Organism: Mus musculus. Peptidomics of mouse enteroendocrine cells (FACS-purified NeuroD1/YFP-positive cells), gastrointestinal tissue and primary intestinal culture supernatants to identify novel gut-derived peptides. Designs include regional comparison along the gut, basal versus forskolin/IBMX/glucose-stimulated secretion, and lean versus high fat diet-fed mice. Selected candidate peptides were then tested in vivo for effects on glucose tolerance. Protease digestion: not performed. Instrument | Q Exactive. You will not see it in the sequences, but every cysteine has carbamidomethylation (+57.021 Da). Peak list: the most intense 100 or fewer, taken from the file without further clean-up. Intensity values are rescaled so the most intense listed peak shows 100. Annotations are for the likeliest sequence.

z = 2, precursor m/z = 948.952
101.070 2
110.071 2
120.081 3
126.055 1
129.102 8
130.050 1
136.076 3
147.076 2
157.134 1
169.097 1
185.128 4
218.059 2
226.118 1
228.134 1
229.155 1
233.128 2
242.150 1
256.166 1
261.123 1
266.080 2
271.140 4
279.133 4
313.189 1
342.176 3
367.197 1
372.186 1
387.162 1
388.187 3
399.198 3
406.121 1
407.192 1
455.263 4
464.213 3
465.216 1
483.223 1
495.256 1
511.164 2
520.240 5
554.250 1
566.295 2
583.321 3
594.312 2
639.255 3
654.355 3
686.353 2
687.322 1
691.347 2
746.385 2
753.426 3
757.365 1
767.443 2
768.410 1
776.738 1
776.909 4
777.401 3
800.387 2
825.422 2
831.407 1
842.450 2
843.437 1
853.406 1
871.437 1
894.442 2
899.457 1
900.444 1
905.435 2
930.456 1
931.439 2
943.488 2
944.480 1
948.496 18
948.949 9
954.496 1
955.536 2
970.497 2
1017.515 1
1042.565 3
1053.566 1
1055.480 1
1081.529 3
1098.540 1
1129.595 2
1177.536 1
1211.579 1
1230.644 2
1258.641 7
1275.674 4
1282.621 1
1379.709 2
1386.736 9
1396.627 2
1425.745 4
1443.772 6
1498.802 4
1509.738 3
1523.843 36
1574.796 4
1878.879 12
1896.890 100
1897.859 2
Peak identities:
  266.08 y2+
  511.16 y5+
  639.26 y6+
  1396.63 y13+
  388.19 b3+
  686.35 b6+
  842.45 b7+
  955.54 b8+
  1042.57 b9+
  1129.60 b10+
  1258.64 b11+
  1386.74 b12+
  1443.77 b13+
  1574.80 b14+
  825.42 b7-NH3+
  1425.75 b13-H2O+
  1230.64 a11+
  948.95 prec++
  1896.89 prec+
  101.07 imm. Q
  136.08 imm. Y
First choice: [Gln->pyro-Glu]-QYLINARLSSEKGMGCS
Posterior probability: 99%
Modifications: cyclisation to pyroglutamate on the N-terminus
Intensity explained: 44%
Protein match: Poly(rC)-binding protein 1 (Pcbp1, P60335)
Protein positions: 340-356
Observed mass: 1895.889 Da
Looks chimeric with: AQAALQAVNSVQSGNLALAA, 2+, precursor 949.01. Ions: b3+ 271.14, b4+ 342.18, b5+ 455.26, b6+ 583.32, b7+ 654.36, b8+ 753.43, b10+ 954.50, b11+ 1053.57